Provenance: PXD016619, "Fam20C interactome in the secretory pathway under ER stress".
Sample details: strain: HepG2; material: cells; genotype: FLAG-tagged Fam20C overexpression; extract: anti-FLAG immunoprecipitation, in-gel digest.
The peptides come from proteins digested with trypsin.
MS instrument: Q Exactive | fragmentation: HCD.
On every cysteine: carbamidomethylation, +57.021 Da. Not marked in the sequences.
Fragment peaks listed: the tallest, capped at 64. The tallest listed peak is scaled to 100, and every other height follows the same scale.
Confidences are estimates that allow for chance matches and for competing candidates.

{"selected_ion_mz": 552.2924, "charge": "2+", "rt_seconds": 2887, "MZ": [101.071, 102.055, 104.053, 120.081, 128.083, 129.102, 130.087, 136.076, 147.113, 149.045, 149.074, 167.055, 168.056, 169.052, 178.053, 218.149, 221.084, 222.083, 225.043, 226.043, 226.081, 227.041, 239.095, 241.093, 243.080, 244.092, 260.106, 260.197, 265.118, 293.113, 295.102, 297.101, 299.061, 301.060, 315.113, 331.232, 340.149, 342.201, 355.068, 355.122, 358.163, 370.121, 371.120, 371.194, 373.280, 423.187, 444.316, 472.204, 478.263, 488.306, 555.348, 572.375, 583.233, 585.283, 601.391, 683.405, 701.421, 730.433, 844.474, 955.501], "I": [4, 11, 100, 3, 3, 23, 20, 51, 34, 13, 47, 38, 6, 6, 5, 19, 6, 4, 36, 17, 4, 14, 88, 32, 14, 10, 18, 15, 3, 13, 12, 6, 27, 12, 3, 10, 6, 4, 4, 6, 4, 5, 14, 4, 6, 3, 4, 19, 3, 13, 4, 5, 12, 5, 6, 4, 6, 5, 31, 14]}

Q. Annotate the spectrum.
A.
147.113 → y_1 +K
260.197 → y_2 +L
373.280 → y_3 +I
488.306 → y_4 +D
601.391 → y_5 +L
730.433 → y_6 +E
844.474 → y_7 +N
260.106 → b_2 +MQ
129.102 → y_1-H2O
130.087 → y_1-NH3
955.501 → y_8-NH3
478.263 → y_8-NH3++
243.080 → b_2-NH3
340.149 → internal-ELD-H2O
342.201 → internal-LDI
358.163 → internal-ELD
472.204 → internal-NELD
101.071 → immonium Q
102.055 → immonium E
104.053 → immonium M

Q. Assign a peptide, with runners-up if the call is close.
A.
  MQNELDILK | near certain, 99%

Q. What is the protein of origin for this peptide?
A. Isoform 4 of Inhibitor of nuclear factor kappa-B kinase-interacting protein (IKBIP, Q70UQ0-4), residues 337 to 345.

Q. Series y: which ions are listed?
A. y1, y2, y3, y4, y5, y6 and y7.